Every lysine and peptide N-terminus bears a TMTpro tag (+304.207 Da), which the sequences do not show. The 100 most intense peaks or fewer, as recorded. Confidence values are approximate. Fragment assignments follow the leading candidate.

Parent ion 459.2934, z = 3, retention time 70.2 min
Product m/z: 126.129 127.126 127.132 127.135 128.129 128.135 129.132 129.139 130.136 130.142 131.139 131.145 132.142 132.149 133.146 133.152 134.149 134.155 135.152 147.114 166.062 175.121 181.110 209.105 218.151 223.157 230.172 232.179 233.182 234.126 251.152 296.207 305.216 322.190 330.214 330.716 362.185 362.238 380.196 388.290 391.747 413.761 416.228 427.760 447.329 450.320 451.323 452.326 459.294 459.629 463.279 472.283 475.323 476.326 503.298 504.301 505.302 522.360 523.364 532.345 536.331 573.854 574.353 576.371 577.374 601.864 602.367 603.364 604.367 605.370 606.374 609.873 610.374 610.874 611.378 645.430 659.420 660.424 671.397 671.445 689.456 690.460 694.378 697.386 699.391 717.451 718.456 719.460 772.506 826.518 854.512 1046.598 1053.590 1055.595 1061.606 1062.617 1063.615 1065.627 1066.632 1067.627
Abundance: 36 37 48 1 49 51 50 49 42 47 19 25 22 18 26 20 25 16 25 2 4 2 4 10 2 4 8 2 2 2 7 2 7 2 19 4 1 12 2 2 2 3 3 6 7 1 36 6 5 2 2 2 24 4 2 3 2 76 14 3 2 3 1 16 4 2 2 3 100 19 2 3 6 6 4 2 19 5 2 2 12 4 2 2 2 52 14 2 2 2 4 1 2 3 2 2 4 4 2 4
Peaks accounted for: 604.367 is b3 | 522.360 is y2 | 717.451 is b4 | 128.135 is reporter | 129.132 is reporter | 128.129 is reporter | 129.139 is reporter | 127.132 is reporter | 130.142 is reporter | 130.136 is reporter | 127.126 is reporter | 451.323 is y1 | 126.129 is reporter | 133.146 is reporter | 134.149 is reporter | 131.145 is reporter | 135.152 is reporter | 475.323 is b2 | 132.142 is reporter | 133.152 is reporter | 330.214 is y3^2 | 659.420 is y3 | 131.139 is reporter | 605.370 is b3 M+1 | 132.149 is reporter | 134.155 is reporter | 576.371 is a3 | 523.364 is y2 M+1 | 718.456 is b4 M+1 | 362.238 is b1 | 689.456 is a4 | 209.105 is internal HA | 251.152 is internal LH | 447.329 is a2 | 305.216 is cleaved tag | 452.326 is y1 M+1 | 427.760 is b5^2 | 660.424 is y3 M+1 | 459.294 is parent^3 | 330.716 is y3^2 M+1 | 181.110 is internal HA-CO | 476.326 is b2 M+1 | 690.460 is a4 M+1 | 223.157 is internal LH-CO | 577.374 is a3 M+1 | 854.512 is b5 | 772.506 is y4 | 826.518 is a5 | 606.374 is b3 M+2 | 322.190 is internal LHA | 459.629 is parent^3 M+1 | 463.279 is b6^2 | 380.196 is internal ELH | 719.460 is b4 M+2 | 362.185 is internal ELH-H2O | 127.135 is reporter
Best candidate: GLELHAK (99%)
Formula: C50[13C]14H108N12[15N]4O16
Theoretical neutral mass: 1374.8480 Da
Precursor error: +7.5 ppm
Share of listed intensity explained: 91%
Order taken from the database: none

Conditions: Derived from Mus musculus. The sample: run type: fraction series; material: hippocampus; fraction: 1. The sample was digested using trypsin. Spectra were acquired by HCD fragmentation; the instrument was Orbitrap Exploris 480.